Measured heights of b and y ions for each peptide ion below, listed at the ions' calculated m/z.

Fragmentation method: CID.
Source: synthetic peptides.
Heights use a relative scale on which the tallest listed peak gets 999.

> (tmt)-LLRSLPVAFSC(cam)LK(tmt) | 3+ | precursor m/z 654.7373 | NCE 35
306.72:74 "b3^2+"
325.20:74 "y3^2+"
343.25:53 "b1"
350.24:106 "b4^2+"
368.71:21 "y4^2+"
376.28:755 "y1"
406.78:96 "b5^2+"
442.25:53 "y5^2+"
455.31:234 "b6^2+"
456.34:32 "b2"
477.77:11 "y6^2+"
489.36:680 "y2"
504.84:351 "b7^2+"
527.30:11 "y7^2+"
540.36:999 "b8^2+"
575.83:85 "y8^2+"
612.44:42 "b3"
613.89:584 "b9^2+"
632.37:149 "y9^2+"
657.41:74 "b10^2+"
699.47:11 "b4"
736.42:829 "y4"
737.43:659 "b11^2+"
753.94:42 "y11^2+"
793.97:128 "b12^2+"
810.48:117 "y12^2+"
812.56:128 "b5"
883.49:351 "y5"
909.61:11 "b6"
954.53:234 "y6"
1008.68:128 "b7"
1053.60:42 "y7"
1079.71:244 "b8"
1150.65:85 "y8"
1226.78:96 "b9"
1263.73:21 "y9"
1313.81:42 "b10"
1350.77:11 "y10"
1473.84:11 "b11"

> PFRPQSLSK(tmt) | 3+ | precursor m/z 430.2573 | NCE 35
201.12:20 "b3^2+"
232.16:60 "y2^2+"
245.13:30 "b2"
288.70:40 "y3^2+"
313.67:160 "b5^2+"
357.19:220 "b6^2+"
376.28:340 "y1"
396.24:70 "y5^2+"
401.23:160 "b3"
413.73:999 "b7^2+"
444.77:70 "y6^2+"
457.25:100 "b8^2+"
463.31:969 "y2"
498.28:60 "b4"
522.82:370 "y7^2+"
576.39:80 "y3"
596.36:709 "y8^2+"
626.34:100 "b5"
663.42:60 "y4"
713.37:130 "b6"
826.46:30 "b7"

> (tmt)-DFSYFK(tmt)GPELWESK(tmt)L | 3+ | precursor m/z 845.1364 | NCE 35
345.20:120 "b1"
446.26:10 "y5^2+"
489.36:80 "y2"
492.27:70 "b2"
576.39:280 "y3"
579.30:100 "b3"
623.85:410 "b6^2+"
652.36:190 "b7^2+"
700.88:50 "b8^2+"
705.43:330 "y4"
742.36:240 "b4"
765.41:999 "b9^2+"
821.95:450 "b10^2+"
822.99:549 "y10^2+"
889.43:50 "b5"
891.51:250 "y5"
896.52:110 "y11^2+"
914.99:230 "b11^2+"
978.06:40 "y12^2+"
979.51:410 "b12^2+"
1004.60:310 "y6"
1021.57:110 "y13^2+"
1023.02:120 "b13^2+"
1095.11:290 "y14^2+"
1133.64:30 "y7"
1201.65:30 "b14^2+"
1230.69:130 "y8"
1246.69:80 "b6"
1287.71:180 "y9"
1303.71:30 "b7"
1529.80:20 "b9"